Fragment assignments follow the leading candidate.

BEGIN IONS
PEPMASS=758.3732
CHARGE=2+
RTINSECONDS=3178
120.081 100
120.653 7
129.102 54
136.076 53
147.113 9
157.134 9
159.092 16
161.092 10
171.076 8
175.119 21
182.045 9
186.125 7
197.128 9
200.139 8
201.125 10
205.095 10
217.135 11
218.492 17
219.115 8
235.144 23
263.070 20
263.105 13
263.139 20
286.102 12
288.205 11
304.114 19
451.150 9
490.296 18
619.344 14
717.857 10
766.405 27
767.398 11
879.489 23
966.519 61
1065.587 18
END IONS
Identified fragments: 175.119 is y(1) +R, 288.205 is y(2) +I, 490.296 is y(4) +TT, 619.344 is y(5) +E, 766.405 is y(6) +F, 879.489 is y(7) +L, 966.519 is y(8) +S, 1065.587 is y(9) +V, 304.114 is b(3) +TSD, 451.150 is b(4) +M[Oxidation], 171.076 is b(2)-18, 286.102 is b(3)-18, 161.092 is a(2), 201.125 is internal SL, 263.070 is internal DM[Oxidation], 120.081 is imm. F
Suggested sequence: TSDM[Oxidation]VSLFETTIR
Reliability: 99%
Could also be: none found
Modified residues: oxidation on M4
Intensity explained: 56%
Backbone bonds with an ion: 9 of 12
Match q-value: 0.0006
Order not shown by the fragments: T1-D3

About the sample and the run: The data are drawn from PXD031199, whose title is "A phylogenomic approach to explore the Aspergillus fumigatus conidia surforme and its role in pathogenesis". Conditions of this sample: material: conidial surface peptides (trypsin shaving); medium: potato dextrose agar. Digestion enzyme: trypsin. MS/MS acquired on Q Exactive HF.